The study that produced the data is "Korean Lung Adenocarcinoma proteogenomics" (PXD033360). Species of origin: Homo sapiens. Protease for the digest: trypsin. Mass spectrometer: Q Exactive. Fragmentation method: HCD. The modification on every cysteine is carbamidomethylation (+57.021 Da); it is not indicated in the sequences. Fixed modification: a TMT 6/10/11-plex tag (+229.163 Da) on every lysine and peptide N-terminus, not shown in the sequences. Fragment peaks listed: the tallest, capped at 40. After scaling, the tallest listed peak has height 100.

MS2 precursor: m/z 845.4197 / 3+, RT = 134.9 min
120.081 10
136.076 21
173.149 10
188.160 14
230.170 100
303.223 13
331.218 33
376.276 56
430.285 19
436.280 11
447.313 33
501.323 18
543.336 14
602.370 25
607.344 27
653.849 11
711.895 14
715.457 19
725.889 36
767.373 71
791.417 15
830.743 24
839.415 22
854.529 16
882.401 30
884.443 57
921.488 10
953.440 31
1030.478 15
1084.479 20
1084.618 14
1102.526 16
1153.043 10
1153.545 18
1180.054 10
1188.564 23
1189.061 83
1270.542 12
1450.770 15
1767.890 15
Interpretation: TVATLRETYGEMADCCAK - 99%
Mods: only the fixed ones
Matched intensity: 74%
Cleavages seen: 14 of 17
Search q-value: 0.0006
Source protein: Albumin (ALB, P02768)
Protein positions: 100-117
Peptide ends: one end was not made by the enzyme
Order not fixed by the main ion series: E7-Y9, G10-E11
Assignments:
120.081 10 ?
136.076 21 imm(Y)
173.149 10 ?
188.160 14 ?
230.170 100 tag ion
303.223 13 a1
331.218 33 b1
376.276 56 y1
430.285 19 b2
436.280 11 b6^2+
447.313 33 y2
501.323 18 b3
543.336 14 ?
602.370 25 b4
607.344 27 y3
653.849 11 ?
711.895 14 ?
715.457 19 b5
725.889 36 b11^2+
767.373 71 y4
791.417 15 b12^2+
830.743 24 ?
839.415 22 parent-H2O^3+
854.529 16 b6-NH3
882.401 30 y5
884.443 57 b14^2+
921.488 10 ?
953.440 31 y6
1030.478 15 ?
1084.479 20 y7
1084.618 14 b8-NH3
1102.526 16 y17^2+
1153.043 10 ?
1153.545 18 ?
1180.054 10 ?
1188.564 23 ?
1189.061 83 ?
1270.542 12 y9
1450.770 15 b11
1767.890 15 b14